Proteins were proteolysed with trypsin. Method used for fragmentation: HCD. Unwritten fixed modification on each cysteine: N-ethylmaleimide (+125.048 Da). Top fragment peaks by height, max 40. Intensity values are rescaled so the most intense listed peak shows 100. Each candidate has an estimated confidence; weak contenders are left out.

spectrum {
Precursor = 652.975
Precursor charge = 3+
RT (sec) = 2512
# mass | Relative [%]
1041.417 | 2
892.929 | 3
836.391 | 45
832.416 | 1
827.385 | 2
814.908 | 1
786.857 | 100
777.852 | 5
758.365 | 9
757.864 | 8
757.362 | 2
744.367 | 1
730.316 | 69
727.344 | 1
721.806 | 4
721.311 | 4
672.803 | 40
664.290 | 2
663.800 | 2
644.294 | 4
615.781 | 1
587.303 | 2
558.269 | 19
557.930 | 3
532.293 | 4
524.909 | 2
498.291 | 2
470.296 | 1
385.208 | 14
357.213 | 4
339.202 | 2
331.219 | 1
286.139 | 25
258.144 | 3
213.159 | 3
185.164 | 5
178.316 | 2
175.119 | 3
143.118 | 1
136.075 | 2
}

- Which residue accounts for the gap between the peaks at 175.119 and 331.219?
  The step is 156.100; arginine (R) has residue mass 156.101 and matches it.

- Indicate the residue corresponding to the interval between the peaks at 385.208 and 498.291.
  The step is 113.083; leucine or isoleucine (L/I) has residue mass 113.084 and matches it.

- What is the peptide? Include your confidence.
  GDIVIDGGN(deam)SHFPDSNRR
Estimated confidence: secure
Other possibilities: none

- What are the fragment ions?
  786.857 y14^2, 730.316 y13^2, 836.391 y15^2, 672.803 y12^2, 286.139 b3, 558.269 y9^2, 385.208 b4, 185.164 int. IV-28, 777.852 y14-18^2, 532.293 y4, 721.806 y13-17^2, 644.294 y11^2, 721.311 y13-18^2, 357.213 a4, 557.930 y15^3, 258.144 a3, 892.929 y16^2, 213.159 int. IV, 175.119 y1, 827.385 y15-18^2, 664.290 y12-17^2, 498.291 b5, 663.800 y12-18^2, 331.219 y2, 615.781 y10^2, 727.344 y6-17, 744.367 y6, 470.296 a5